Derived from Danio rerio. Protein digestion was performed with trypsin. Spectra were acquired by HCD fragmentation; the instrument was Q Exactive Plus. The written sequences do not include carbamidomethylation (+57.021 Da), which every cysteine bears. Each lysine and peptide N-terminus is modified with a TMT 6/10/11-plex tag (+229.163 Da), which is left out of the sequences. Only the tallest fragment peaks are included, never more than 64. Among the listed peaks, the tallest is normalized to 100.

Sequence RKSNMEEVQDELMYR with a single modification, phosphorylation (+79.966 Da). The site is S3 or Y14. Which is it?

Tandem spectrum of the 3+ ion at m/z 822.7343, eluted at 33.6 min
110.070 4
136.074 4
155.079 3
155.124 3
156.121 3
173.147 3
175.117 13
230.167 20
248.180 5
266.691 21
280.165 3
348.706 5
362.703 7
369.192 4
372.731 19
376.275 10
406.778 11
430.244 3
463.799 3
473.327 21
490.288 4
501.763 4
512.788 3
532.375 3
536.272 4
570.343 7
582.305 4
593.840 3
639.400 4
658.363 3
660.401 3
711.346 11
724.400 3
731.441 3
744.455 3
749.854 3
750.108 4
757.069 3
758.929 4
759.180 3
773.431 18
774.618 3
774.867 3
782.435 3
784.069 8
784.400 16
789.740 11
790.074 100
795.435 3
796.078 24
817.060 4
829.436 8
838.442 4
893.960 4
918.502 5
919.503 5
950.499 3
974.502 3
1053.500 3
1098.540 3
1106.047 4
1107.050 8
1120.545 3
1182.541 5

Ion evidence (y4 at 582.305, y5 at 711.346 and y9 at 1182.541) fits S3, not Y14. S3 carries the modification: RKS(+79.97)NMEEVQDELMYR.

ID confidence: almost certain
Ion assignments:
136.074,imm(Y)
175.117,y1
230.167,tag ion
406.778,b3-H3PO4 2+
463.799,b4-H3PO4 2+
512.788,b4 2+
582.305,y4
593.840,b6-H3PO4 2+
658.363,b7-H3PO4 2+
711.346,y5
790.074,precursor-H3PO4 3+
817.060,precursor-NH3 3+
829.436,b10-H3PO4 2+
893.960,b11-H3PO4 2+
950.499,b12-H3PO4 2+
1053.500,y8
1182.541,y9